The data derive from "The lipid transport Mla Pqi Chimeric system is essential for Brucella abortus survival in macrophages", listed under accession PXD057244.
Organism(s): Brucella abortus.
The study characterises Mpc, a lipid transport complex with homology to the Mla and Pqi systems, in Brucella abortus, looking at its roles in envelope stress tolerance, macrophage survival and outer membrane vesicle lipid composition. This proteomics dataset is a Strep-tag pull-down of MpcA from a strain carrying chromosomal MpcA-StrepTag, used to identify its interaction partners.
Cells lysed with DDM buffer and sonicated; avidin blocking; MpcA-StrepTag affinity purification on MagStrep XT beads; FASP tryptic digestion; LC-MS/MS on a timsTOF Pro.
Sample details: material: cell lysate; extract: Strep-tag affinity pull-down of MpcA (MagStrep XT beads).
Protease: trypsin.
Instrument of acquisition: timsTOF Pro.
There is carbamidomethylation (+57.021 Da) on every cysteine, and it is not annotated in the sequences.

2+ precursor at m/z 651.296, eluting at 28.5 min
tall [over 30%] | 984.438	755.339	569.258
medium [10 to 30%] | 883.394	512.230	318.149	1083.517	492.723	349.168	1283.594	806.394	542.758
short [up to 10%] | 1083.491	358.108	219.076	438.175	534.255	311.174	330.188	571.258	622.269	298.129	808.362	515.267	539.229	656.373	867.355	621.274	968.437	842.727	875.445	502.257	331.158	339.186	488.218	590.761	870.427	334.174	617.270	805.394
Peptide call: SMVTQWGYSDK (0.99)
Modifications: none
Theoretical neutral mass: 1300.5758 Da
Intensity explained: 65%
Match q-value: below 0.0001
Species: Brucella abortus
Precursor neutral mass: 1300.577 Da
Residues whose order the peaks leave open: S1-M2, S9-K11
Annotation:
984.438: y8
755.339: y6
569.258: y5
883.394: y7
512.230: y4
318.149: b3
1083.517: y9
492.723: y8++
349.168: y3
219.076: b2
331.158: y3-H2O